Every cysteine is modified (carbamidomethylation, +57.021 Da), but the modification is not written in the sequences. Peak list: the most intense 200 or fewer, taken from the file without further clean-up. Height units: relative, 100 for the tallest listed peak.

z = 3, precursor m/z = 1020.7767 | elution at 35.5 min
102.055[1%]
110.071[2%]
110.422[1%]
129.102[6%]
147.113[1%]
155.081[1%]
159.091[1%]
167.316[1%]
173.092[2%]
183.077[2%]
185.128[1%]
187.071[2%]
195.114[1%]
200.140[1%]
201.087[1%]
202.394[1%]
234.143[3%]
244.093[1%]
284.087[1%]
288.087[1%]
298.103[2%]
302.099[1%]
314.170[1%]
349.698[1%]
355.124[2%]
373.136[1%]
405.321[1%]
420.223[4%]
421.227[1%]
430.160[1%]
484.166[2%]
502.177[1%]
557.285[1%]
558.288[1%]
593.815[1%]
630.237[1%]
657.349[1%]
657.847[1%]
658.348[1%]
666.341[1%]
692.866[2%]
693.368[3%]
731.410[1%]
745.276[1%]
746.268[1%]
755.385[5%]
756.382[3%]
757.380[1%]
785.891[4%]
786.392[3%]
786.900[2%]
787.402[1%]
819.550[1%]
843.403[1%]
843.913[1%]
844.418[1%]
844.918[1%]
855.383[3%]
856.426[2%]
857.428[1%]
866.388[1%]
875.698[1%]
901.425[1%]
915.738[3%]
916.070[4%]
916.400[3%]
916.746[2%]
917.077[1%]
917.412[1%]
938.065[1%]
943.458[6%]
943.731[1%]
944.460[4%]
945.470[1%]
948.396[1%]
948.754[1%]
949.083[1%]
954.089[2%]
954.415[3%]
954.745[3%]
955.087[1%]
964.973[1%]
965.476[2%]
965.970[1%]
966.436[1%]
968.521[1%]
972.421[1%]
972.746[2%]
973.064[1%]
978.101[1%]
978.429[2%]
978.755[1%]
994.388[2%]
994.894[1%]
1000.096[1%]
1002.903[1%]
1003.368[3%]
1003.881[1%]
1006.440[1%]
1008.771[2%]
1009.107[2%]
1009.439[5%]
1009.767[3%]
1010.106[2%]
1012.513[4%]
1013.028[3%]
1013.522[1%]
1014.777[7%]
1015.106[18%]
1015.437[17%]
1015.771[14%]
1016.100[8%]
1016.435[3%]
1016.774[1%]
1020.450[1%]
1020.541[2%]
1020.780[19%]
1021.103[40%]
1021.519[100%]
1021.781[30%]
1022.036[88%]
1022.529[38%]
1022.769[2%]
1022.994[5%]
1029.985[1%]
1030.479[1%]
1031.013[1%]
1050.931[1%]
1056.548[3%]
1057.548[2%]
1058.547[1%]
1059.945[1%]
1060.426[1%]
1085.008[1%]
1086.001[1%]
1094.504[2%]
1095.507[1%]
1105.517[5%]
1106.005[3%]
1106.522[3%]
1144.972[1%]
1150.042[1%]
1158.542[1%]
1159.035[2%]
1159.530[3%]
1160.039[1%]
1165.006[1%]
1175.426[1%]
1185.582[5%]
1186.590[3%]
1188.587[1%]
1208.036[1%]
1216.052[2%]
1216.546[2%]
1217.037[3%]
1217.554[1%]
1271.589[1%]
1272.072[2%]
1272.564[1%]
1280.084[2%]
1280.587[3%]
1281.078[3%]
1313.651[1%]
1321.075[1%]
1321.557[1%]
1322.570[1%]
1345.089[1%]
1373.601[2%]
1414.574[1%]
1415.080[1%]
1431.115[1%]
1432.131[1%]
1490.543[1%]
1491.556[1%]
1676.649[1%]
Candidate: EADGEQDEEEKDDGEAKEISTPTHWSK
ID confidence: 99%
Modifications: none
Theoretical neutral mass: 3059.3116 Da
Precursor mass error: -1.1 ppm
Matched intensity: 37%
Backbone bonds with an ion: 21 of 26
Source protein: Cell division cycle and apoptosis regulator protein 1 (CCAR1, Q8IX12)
Protein positions: 607-633
Organism: Homo sapiens
Measured neutral mass: 3059.308 Da
Order not fixed by the main ion series: E1-A2, K11-D12, G14-E15, P22-T23
Fragment assignments: 1020.78 = parent+++ | 1015.11 = parent-NH3+++ | 1015.44 = parent-NH3+++ 13C | 1015.77 = parent-NH3+++ 13C2 | 1016.10 = parent-NH3+++ 13C3 | 1014.78 = parent-H2O+++ | 943.46 = y8+ | 129.10 = y1-H2O+ | 755.39 = y6+ | 1185.58 = y10+ | 916.07 = y24+++ 13C | 944.46 = y8+ 13C | 420.22 = y3+ | 785.89 = y14++ | 1056.55 = y9+ | 1217.04 = y21++ 13C2 | 1186.59 = y10+ 13C | 916.40 = y24+++ 13C2 | 954.42 = y25+++ 13C | 1003.37 = b9+ | 786.39 = y14++ 13C | 1159.53 = y20++ 13C2 | 234.14 = y2+ | 756.38 = y6+ 13C | 1281.08 = y22++ 13C2 | 1280.59 = y22++ 13C | 693.37 = y12++ 13C | 915.74 = y24+++ | 954.75 = y25+++ 13C2 | 856.43 = y7+ | 173.09 = a2+ | 484.17 = b5-H2O+ | 1057.55 = y9+ 13C | 1216.55 = y21++ 13C | 1216.05 = y21++ | 692.87 = y12++ | 110.07 = immonium H | 187.07 = int. AD | 954.09 = y25+++ | 1159.04 = y20++ 13C | 994.39 = b18-NH3++ | 786.90 = y14++ 13C2 | 183.08 = b2-H2O+ | 965.48 = y17++ 13C | 355.12 = b4-H2O+ | 298.10 = b3-H2O+ | 1280.08 = y22++ | 955.09 = y25+++ 13C3 | 1002.90 = b18++ | 1158.54 = y20++ | 1058.55 = y9+ 13C2 | 302.10 = int. DGE | 1490.54 = b13+ | 200.14 = int. AK | 557.29 = y4+ | 1271.59 = y22-NH3++ | 1160.04 = y20++ 13C3 | 502.18 = b5+ | 159.09 = immonium W | 1491.56 = b13+ 13C | 945.47 = y8+ 13C2 | 964.97 = y17++ | 843.40 = y15++ | 657.35 = y11++ | 1150.04 = y20-NH3++ | 994.89 = b18-NH3++ 13C | 421.23 = y3+ 13C | 1050.93 = b19-NH3++ | 857.43 = y7+ 13C | 558.29 = y4+ 13C | 201.09 = b2+ | 1321.08 = b24++ | 244.09 = int. QD | 1085.01 = y19-H2O++ | 787.40 = y14++ 13C3 | 757.38 = y6+ 13C2 | 745.28 = b7+ | 373.14 = b4+ | 657.85 = y11++ 13C | 965.97 = y17++ 13C2 | 1144.97 = b21-NH3++ | 147.11 = y1+ | 430.16 = int. DGEQ | 284.09 = int. DGE-H2O | 630.24 = b6+ | 102.06 = a1+

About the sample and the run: Sample origin: Homo sapiens. Recorded for this sample: extract: whole proteome; method: triplex SILAC (light/medium/heavy), basic reversed-phase fractionation, Q Exactive; silac mix: light lenalidomide 1 uM, medium lenalidomide 10 uM, heavy DMSO; fraction: 07. Digested with trypsin. Note that fragmentation was by HCD.